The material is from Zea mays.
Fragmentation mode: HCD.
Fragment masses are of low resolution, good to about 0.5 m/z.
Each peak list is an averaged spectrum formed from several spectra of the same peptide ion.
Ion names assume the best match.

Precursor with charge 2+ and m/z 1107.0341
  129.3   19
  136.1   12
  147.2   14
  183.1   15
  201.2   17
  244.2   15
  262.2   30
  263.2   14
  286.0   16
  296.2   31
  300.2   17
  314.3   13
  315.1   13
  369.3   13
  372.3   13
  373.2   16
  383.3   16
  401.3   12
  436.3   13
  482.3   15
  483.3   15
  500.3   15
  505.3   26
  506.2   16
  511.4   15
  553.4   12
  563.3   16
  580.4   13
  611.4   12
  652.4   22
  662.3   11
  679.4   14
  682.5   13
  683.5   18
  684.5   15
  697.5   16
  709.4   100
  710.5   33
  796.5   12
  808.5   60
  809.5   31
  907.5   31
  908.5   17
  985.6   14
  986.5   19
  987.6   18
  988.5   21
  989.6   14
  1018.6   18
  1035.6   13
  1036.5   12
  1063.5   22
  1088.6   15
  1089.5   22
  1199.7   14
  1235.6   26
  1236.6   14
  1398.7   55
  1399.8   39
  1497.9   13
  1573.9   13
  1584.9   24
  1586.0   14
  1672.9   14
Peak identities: immonium Y at 136.1, y1 at 147.2, b2-H2O at 183.1, b2 at 201.2, y2-H2O at 244.2, y2 at 262.2, b3-H2O at 296.2, b3 at 314.3, y3-H2O at 372.3, y3-NH3 at 373.2, b5-H2O at 482.3, b5 at 500.3, y4 at 505.3, b6-NH3 at 611.4, y5 at 652.4, b7-H2O at 697.5, y6 at 709.4, y6 M+1 at 710.5, b8-H2O at 796.5, y7 at 808.5, y7 M+1 at 809.5, y8 at 907.5, y8 M+1 at 908.5, y9-H2O at 1018.6, y9 at 1036.5, b10-H2O at 1088.6, b10-NH3 at 1089.5, y11 at 1236.6
Best candidate: VTLADQSVYEAQ(+0.98)VVGFDQDK
Assignment confidence: 90%
Lower-ranked matches: VTLADQ(+0.98)SVYEAQVVGFDQDK, probability 5%
Monoisotopic mass: 2212.0536 Da
Explained intensity: 51%